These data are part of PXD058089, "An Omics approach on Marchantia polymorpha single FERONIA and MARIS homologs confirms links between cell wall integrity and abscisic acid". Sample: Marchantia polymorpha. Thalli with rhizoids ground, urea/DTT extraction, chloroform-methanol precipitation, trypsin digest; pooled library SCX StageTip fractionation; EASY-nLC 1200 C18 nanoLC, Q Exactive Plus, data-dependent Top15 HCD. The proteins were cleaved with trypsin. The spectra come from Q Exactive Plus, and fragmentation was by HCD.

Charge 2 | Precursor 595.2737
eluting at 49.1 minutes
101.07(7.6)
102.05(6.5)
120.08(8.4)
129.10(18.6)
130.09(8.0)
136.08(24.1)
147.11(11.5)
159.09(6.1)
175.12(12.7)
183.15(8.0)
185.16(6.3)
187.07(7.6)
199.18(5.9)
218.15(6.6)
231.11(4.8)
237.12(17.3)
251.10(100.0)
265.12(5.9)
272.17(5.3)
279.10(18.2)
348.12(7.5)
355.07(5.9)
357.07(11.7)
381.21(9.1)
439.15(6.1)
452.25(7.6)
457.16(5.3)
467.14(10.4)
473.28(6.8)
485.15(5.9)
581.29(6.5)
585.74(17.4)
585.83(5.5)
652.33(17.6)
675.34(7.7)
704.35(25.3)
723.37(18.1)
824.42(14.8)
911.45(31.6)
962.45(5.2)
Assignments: 147.11 y1+ +K, 218.15 y2+ +A, 381.21 y3+ +Y, 452.25 y4+ +A, 581.29 y5+ +E, 652.33 y6+ +A, 723.37 y7+ +A, 824.42 y8+ +T, 911.45 y9+ +S, 279.10 b2+ +DY, 129.10 y1-H2O+, 130.09 y1-NH3+, 348.12 b3-H2O+, 251.10 a2+, 102.05 imm E, 136.08 imm Y
Best hit: DYSTAAEAYAK
Probability: 99%
Alternative assignments: none found
Formula: C52H76N12O20
Calculated mass: 1188.5299 Da
Error: +2.5 ppm
Matched intensity: 59%
Bond coverage: 9 of 10
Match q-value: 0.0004
Taxon: Marchantia polymorpha
Order taken from the database: D1-Y2